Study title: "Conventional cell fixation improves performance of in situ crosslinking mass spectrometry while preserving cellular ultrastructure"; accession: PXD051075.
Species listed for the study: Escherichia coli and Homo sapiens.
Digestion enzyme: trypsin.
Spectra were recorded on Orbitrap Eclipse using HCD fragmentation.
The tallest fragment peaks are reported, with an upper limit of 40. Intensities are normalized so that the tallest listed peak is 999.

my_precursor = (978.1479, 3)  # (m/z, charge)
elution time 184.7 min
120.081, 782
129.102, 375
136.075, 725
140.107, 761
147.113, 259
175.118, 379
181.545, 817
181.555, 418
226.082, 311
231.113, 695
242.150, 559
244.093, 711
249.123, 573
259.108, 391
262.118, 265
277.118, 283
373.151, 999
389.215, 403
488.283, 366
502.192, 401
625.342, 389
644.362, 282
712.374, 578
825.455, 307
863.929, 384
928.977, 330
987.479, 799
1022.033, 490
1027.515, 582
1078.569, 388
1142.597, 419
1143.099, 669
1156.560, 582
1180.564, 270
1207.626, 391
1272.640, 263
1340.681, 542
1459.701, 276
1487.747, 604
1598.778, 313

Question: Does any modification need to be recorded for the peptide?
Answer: Yes. The peptide carries the following: propionylation on K15.

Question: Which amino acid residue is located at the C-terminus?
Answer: K = lysine.

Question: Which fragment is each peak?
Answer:
147.113: y1 +K
389.215: y3 +QN
488.283: y4 +V
625.342: y5 +H
712.374: y6 +S
825.455: y7 +L
1027.515: y9 +SD
1156.560: y10 +E
1340.681: y11 +K(+56.03)
1487.747: y12 +F
928.977: y15++ +LQQ
1022.033: y17++ +SV
1078.569: y18++ +L
1142.597: y20++ +GA
277.118: b2 +EF
129.102: y1-H2O
1598.778: y13-NH3
863.929: y14-NH3++
259.108: b2-H2O
373.151: b3-H2O
502.192: b4-H2O
249.123: a2
226.082: int(NE-H2O)
242.150: int(LQ)
244.093: int(NE)
262.118: int(FN)
120.081: immonium F
1143.099: y20++ isotope

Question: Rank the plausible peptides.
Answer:
- EFNEEGALSVLQQFK(+56.03)ESDLSHVQNK (highly likely, 90%)